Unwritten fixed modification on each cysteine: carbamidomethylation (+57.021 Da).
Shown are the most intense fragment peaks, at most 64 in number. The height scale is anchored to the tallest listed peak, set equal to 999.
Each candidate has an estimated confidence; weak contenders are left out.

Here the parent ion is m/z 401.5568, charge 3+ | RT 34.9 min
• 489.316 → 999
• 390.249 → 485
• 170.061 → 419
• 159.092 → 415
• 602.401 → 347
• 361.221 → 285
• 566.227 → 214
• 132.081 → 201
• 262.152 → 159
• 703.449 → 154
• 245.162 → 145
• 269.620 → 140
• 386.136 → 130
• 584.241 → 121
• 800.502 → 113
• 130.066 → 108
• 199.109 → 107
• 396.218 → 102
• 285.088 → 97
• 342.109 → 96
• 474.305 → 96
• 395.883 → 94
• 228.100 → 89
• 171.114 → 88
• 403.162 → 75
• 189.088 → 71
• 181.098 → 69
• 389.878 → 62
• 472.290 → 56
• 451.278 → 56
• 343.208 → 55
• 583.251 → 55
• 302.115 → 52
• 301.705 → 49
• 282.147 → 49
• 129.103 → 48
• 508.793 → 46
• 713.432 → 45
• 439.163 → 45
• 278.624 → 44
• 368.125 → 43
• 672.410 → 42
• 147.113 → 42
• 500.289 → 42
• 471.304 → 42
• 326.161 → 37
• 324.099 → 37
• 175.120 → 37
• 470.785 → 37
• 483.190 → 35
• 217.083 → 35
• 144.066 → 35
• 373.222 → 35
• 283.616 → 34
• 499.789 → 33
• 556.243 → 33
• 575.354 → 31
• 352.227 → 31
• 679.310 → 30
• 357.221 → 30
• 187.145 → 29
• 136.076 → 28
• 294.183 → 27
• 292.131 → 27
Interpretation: WDTPTIVSRK
Probability: 99%
PTMs: none | Chemical formula: C54H87N15O16 | Calculated monoisotopic mass: 1201.6455 Da | Explained intensity: 56% | Bond coverage: 8 of 9 | Protein match: Peptidoglycan recognition protein 3 (PGLYRP3, Q96LB9) | Position in protein: 18-27 | Stretches of unproven order: S8-R9
Peaks accounted for: 489.316 (y4) | 390.249 (y3) | 159.092 (immonium W) | 602.401 (y5) | 703.449 (y6) | 245.162 (y4 2+) | 800.502 (y7) | 199.109 (internal TP) | 396.218 (p-NH3 3+ isotope) | 395.883 (p-NH3 3+) | 171.114 (internal TP-CO) | 403.162 (b3) | 189.088 (internal DT-CO) | 181.098 (internal TP-H2O) | 472.290 (y4-NH3) | 451.278 (y8 2+) | 343.208 (internal VSR) | 583.251 (b5-H2O) | 302.115 (b2) | 301.705 (y5 2+) | 129.103 (y1-H2O) | 508.793 (y9 2+) | 147.113 (y1) | 471.304 (y4-H2O) | 217.083 (internal DT) | 373.222 (y3-NH3) | 499.789 (y9-H2O 2+) | 352.227 (y6 2+)

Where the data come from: The sample material stems from Homo sapiens. Fragmentation was done with HCD.